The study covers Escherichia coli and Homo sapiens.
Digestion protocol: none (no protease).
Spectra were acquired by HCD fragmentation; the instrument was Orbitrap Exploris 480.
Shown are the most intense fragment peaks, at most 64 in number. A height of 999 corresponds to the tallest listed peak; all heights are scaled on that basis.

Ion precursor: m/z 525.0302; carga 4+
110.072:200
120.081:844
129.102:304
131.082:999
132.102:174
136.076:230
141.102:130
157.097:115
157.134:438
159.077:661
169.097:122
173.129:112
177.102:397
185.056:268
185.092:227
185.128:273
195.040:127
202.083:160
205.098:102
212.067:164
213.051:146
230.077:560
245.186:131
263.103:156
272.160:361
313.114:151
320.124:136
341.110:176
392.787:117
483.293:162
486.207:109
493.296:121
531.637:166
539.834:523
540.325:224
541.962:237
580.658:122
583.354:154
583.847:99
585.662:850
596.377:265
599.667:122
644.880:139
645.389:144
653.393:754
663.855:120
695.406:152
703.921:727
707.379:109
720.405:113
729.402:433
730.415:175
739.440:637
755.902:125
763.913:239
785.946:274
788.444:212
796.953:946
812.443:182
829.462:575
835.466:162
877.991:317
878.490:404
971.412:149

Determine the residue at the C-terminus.
Alanine (A)

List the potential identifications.
1) DNAGFDATNILNKLRARHA (confident)

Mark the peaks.
imm. H = 110.07; imm. F = 120.08; int GF-CO = 177.10; a2 = 202.08; int GF = 205.10; b2-H2O = 212.07; b2-NH3 = 213.05; b2 = 230.08; int FD = 263.10; int GFD = 320.12; b4-NH3 = 341.11; y8²⁺ = 483.29; y13³⁺ = 493.30; y14³⁺ = 531.64; y9²⁺ = 539.83; y15³⁺ = 580.66; y10²⁺ = 596.38; y16³⁺ = 599.67; y11-NH3²⁺ = 644.88; y11²⁺ = 653.39; y12-NH3²⁺ = 695.41; y12²⁺ = 703.92; y13²⁺ = 739.44; y14-NH3²⁺ = 788.44; y14²⁺ = 796.95

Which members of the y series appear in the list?
y8, y9, y10, y11, y12, y13, y14, y15 and y16.

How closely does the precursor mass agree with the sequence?
Theoretical m/z = 525.0292, thus error = +2.0 ppm.

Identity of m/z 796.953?
The m/z 796.953 peak is y14²⁺, meaning the last 14 residues (DATNILNKLRARHA), charge 2+.